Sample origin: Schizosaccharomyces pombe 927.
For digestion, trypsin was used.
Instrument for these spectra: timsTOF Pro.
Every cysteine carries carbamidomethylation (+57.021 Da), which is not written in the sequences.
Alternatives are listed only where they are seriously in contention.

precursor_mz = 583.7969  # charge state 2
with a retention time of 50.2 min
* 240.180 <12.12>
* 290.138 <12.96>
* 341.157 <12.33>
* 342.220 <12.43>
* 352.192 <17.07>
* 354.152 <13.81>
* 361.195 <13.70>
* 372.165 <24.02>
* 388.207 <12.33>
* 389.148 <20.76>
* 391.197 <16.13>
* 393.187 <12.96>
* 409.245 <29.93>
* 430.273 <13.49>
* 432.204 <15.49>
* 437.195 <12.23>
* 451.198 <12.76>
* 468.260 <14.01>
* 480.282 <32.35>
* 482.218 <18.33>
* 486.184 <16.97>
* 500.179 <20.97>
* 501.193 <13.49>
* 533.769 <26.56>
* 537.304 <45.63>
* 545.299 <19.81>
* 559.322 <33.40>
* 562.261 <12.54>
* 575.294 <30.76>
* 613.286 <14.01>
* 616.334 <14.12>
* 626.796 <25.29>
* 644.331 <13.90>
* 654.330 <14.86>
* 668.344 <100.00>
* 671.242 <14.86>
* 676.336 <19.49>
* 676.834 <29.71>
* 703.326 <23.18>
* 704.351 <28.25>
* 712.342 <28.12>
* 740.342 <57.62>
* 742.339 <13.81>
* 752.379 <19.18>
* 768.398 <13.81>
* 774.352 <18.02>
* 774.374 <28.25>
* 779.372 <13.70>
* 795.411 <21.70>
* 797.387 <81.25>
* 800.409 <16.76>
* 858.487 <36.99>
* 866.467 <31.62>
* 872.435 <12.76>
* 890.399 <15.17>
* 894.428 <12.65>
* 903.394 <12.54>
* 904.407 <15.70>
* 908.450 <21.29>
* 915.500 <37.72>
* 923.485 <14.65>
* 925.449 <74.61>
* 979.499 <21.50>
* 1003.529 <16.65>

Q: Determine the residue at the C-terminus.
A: Lysine, K.

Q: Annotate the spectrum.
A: y3 409.25 | y4 480.28 | y5 537.30 | y6 668.34 | y7 797.39 | y8 925.45 | y7-H2O 779.37 | b7-H2O 740.34 | int. QEM 389.15 | int. GAYV 391.20

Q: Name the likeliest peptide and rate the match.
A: QIQEMGAYVK
Assignment confidence: near certain, 99%